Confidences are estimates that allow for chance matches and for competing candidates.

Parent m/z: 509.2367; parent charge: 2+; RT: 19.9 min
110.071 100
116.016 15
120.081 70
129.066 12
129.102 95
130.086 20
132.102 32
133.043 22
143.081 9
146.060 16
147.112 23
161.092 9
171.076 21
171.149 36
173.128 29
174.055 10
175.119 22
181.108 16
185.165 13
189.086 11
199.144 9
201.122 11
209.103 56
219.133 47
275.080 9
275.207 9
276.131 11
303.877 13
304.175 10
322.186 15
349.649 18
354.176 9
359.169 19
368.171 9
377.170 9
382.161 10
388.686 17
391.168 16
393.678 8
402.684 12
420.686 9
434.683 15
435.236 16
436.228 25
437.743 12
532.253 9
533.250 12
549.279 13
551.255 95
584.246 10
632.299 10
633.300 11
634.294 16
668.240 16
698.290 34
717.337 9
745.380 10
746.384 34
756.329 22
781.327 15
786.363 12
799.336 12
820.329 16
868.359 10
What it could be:
1. HALNDM[Oxidation]TSI (99%)
Monoisotopic mass: 1016.4597 Da
Precursor mass error: -0.8 ppm
Share of listed intensity explained: 45%
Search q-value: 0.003
Measured neutral mass: 1016.459 Da
Specificity: one end was not made by the enzyme
Order not shown by the fragments: H1-A2
Annotation:
132.10 → y1 +I
219.13 → y2 +S
209.10 → b2 +HA
322.19 → b3 +L
436.23 → b4 +N
551.26 → b5 +D
276.13 → b5^2
698.29 → b6 +M[Oxidation]
349.65 → b6^2
799.34 → b7 +T
201.12 → y2-H2O
304.18 → b3-H2O
533.25 → b5-H2O
634.29 → b6-CH4SO
781.33 → b7-H2O
391.17 → b7-H2O^2
868.36 → b8-H2O
434.68 → b8-H2O^2
181.11 → a2
161.09 → internal TS-CO
171.08 → internal TS-H2O
189.09 → internal TS
110.07 → immonium H

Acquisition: organism=Homo sapiens. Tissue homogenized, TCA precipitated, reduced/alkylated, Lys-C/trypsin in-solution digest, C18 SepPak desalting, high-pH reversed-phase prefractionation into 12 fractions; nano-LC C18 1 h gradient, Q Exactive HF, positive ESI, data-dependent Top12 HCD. Conditions of this sample: material: right atrium biopsy; clinical group: mitral valve regurgitation; fraction: 12. The peptides come from proteins digested with trypsin. Tandem mass spectra were obtained by HCD.